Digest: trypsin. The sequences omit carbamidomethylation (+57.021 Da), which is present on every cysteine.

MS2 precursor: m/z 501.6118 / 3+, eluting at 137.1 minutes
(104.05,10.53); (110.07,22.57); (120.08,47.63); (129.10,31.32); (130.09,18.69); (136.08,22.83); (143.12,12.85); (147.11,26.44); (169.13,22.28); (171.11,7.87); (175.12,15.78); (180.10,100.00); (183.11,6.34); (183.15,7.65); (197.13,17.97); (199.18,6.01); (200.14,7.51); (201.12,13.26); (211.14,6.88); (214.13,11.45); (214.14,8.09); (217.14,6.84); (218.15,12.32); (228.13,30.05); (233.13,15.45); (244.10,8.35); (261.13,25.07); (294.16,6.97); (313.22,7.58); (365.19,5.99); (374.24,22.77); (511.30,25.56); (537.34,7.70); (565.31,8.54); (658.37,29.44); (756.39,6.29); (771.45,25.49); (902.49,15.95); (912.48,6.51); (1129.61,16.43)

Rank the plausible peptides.
* LM[+15.9949]IGGLMLFHGVAK | 0.99

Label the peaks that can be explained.
104.05 (M immonium), 110.07 (H immonium), 120.08 (F immonium), 129.10 (y1-H2O), 130.09 (y1-NH3), 143.12 (internal-IG-CO), 147.11 (y1), 171.11 (internal-IG), 197.13 (b2-CH4SO), 200.14 (y2-H2O), 201.12 (y2-NH3), 218.15 (y2), 228.13 (internal-IGG), 233.13 (a2), 261.13 (b2), 294.16 (internal-HGV), 365.19 (internal-HGVA), 374.24 (y4), 511.30 (y5), 537.34 (b6-CH4SO), 565.31 (y11²⁺), 658.37 (y6), 771.45 (y7), 902.49 (y8), 1129.61 (y11)

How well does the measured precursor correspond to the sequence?
The computed m/z is 501.6122; the error is therefore -0.9 ppm.

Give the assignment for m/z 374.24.
Identity of m/z 374.24: y4 - the last 4 residues (GVAK), charge 1+.

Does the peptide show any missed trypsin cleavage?
No, none.

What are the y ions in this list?
y1, y2, y4, y5, y6, y7, y8 and y11.